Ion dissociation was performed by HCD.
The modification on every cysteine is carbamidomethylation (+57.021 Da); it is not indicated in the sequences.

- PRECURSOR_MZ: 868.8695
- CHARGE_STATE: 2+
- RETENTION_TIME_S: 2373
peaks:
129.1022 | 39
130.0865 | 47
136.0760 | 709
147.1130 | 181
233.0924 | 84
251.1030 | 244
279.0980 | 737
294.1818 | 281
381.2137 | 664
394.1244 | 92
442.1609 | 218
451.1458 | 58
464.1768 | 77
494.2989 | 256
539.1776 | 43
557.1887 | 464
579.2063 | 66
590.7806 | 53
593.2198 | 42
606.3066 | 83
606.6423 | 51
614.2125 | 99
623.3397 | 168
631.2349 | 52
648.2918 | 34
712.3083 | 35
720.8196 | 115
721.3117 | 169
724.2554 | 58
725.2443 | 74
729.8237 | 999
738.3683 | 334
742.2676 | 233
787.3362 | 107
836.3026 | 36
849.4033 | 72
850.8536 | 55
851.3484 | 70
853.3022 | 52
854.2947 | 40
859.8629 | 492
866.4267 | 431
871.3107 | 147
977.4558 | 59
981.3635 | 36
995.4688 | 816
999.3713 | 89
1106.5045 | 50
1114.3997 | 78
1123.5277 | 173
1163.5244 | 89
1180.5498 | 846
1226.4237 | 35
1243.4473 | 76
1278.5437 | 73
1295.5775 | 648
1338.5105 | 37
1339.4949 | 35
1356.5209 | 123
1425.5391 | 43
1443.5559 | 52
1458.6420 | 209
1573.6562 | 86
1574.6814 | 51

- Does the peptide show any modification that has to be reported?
  No, none to report.

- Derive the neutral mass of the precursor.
  Result 1735.724 Da; calc: (m/z − 1.00728) × 2.

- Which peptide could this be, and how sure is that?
  1) YDYDGQEQDELSFK (0.99)

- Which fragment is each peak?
  y1-H2O+ = 129.1022; y1-NH3+ = 130.0865; immonium Y = 136.0760; y1+ = 147.1130; a2+ = 251.1030; b2+ = 279.0980; y2+ = 294.1818; y3+ = 381.2137; internal DYD = 394.1244; b3+ = 442.1609; internal DYDG = 451.1458; internal YDGQ = 464.1768; y4+ = 494.2989; b4-H2O+ = 539.1776; b4+ = 557.1887; y10++ = 590.7806; b5+ = 614.2125; y5+ = 623.3397; y11++ = 648.2918; y12-H2O++ = 720.8196; y12-NH3++ = 721.3117; b6-H2O+ = 724.2554; b6-NH3+ = 725.2443; y12++ = 729.8237; y6+ = 738.3683; b6+ = 742.2676; y13++ = 787.3362; y7-NH3+ = 849.4033; b7-H2O+ = 853.3022; prec-H2O++ = 859.8629; y7+ = 866.4267; b7+ = 871.3107; y8-H2O+ = 977.4558; b8-H2O+ = 981.3635; y8+ = 995.4688; b8+ = 999.3713; y9-NH3+ = 1106.5045; b9+ = 1114.3997; y9+ = 1123.5277; y10-NH3+ = 1163.5244; y10+ = 1180.5498; b10-NH3+ = 1226.4237; b10+ = 1243.4473; y11-NH3+ = 1278.5437; y11+ = 1295.5775; b11-H2O+ = 1338.5105; b11-NH3+ = 1339.4949; b11+ = 1356.5209; b12-H2O+ = 1425.5391; b12+ = 1443.5559; y12+ = 1458.6420; y13+ = 1573.6562

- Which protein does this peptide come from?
  Protein kinase C and casein kinase substrate in neurons protein 1 (PACSIN1, Q9BY11), residues 394 to 407.

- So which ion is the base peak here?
  The identity of the m/z 729.8237 peak is y12++: the last 12 residues (YDGQEQDELSFK), charge 2+.

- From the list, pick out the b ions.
  b2, b3, b4, b5, b6, b7, b8, b9, b10, b11 and b12.